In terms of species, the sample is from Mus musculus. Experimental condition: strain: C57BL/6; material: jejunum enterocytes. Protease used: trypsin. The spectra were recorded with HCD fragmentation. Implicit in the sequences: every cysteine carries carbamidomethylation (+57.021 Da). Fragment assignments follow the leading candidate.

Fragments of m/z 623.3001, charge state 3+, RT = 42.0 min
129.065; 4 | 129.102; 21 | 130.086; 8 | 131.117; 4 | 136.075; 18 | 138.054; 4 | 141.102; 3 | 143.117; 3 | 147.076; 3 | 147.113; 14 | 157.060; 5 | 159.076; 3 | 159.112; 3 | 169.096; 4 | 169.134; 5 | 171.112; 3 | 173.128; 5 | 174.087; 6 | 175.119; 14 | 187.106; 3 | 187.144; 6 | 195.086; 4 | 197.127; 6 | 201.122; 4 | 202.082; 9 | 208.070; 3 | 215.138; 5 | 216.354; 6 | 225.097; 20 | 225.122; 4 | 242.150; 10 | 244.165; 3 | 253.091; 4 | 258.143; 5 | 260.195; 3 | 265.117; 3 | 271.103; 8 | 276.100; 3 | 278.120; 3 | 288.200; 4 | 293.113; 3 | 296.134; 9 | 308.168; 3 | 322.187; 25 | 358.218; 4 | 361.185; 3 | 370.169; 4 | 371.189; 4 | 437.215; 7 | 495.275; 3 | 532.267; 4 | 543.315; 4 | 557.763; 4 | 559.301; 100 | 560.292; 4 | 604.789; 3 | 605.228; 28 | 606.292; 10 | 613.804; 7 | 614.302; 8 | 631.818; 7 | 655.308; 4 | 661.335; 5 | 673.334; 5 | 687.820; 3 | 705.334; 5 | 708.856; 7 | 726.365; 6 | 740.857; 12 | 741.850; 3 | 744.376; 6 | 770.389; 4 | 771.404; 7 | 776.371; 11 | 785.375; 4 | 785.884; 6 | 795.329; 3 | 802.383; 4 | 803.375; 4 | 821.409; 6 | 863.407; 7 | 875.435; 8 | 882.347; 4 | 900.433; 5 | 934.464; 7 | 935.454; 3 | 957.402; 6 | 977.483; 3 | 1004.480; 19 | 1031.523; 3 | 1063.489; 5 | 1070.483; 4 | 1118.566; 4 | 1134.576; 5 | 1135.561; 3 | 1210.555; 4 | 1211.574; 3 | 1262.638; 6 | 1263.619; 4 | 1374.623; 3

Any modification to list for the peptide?
Yes, it is modified: oxidation on M6.

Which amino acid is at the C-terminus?
K, that is, lysine.

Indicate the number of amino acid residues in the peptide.
Number of residues: 18.

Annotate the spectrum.
y1+ +K = 147.113, y2+ +L = 260.195, y6+ = 726.365, y8+ +AH = 934.464, y10+ +SL = 1134.576, y12+ +GA = 1262.638, y12++ = 631.818, y13++ +M[Oxidation] = 705.334, y14++ +A = 740.857, b2+ +NS = 202.082, y1-H2O+ = 129.102, y1-NH3+ = 130.086, y14-CH4SO++ = 708.856, b3-H2O+ = 271.103, b4-H2O+ = 370.169, a2+ = 174.087, immonium Y = 136.075

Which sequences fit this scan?
NSSVAM[Oxidation]GASLAHSEYSLK (high)

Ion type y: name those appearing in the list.
y1, y2, y6, y8, y10, y12, y13 and y14.

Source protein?
Copper homeostasis protein cutC homolog (Cutc, Q9D8X1), residues 236 to 253.

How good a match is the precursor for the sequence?
The calculated m/z comes out at 623.3000, for an error of +0.2 ppm.